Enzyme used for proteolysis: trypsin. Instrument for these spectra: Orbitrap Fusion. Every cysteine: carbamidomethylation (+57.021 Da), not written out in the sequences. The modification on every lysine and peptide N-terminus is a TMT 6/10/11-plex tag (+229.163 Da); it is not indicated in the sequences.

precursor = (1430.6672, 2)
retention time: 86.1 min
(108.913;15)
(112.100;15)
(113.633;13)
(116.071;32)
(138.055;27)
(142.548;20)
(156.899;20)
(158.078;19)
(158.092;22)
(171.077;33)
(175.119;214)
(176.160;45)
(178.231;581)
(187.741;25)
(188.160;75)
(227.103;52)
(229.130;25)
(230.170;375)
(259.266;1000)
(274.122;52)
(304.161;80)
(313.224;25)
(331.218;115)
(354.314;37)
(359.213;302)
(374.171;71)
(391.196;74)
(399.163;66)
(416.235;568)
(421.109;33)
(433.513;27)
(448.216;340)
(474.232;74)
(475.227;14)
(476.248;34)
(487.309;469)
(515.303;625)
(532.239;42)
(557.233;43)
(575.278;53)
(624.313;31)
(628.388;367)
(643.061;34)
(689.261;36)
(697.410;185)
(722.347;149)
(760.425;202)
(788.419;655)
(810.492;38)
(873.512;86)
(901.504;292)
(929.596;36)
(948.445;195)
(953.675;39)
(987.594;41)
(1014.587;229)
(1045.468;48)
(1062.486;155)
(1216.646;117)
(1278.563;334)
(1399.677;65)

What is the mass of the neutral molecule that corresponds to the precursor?
Multiplying (m/z − 1.00728) by 2 gives a neutral mass of 2859.320 Da.

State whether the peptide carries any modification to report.
Yes, the peptide bears oxidation on M20.

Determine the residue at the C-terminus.
Arginine (R).

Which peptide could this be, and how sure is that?
#1 EGVLCLLSDSTNSENPEFTM(ox)SER	firm

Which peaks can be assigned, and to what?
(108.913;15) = n/a
(112.100;15) = n/a
(113.633;13) = n/a
(116.071;32) = n/a
(138.055;27) = n/a
(142.548;20) = n/a
(156.899;20) = n/a
(158.078;19) = n/a
(158.092;22) = y1-17
(171.077;33) = n/a
(175.119;214) = y1
(176.160;45) = n/a
(178.231;581) = n/a
(187.741;25) = n/a
(188.160;75) = n/a
(227.103;52) = internal PE
(229.130;25) = n/a
(230.170;375) = tag ion
(259.266;1000) = n/a
(274.122;52) = internal LC
(304.161;80) = y2
(313.224;25) = n/a
(331.218;115) = a1
(354.314;37) = n/a
(359.213;302) = b1
(374.171;71) = y3-17
(391.196;74) = y3
(399.163;66) = n/a
(416.235;568) = b2
(421.109;33) = n/a
(433.513;27) = n/a
(448.216;340) = n/a
(474.232;74) = y4-64
(475.227;14) = n/a
(476.248;34) = n/a
(487.309;469) = a3
(515.303;625) = b3
(532.239;42) = n/a
(557.233;43) = n/a
(575.278;53) = y5-64
(624.313;31) = n/a
(628.388;367) = b4
(643.061;34) = n/a
(689.261;36) = n/a
(697.410;185) = n/a
(722.347;149) = y6-64
(760.425;202) = a5
(788.419;655) = b5
(810.492;38) = n/a
(873.512;86) = a6
(901.504;292) = b6
(929.596;36) = n/a
(948.445;195) = y8-64
(953.675;39) = n/a
(987.594;41) = n/a
(1014.587;229) = b7
(1045.468;48) = n/a
(1062.486;155) = y9-64
(1216.646;117) = b9
(1278.563;334) = y11-64
(1399.677;65) = n/a

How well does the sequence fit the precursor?
Theoretical m/z 1430.6625; mass error +3.3 ppm.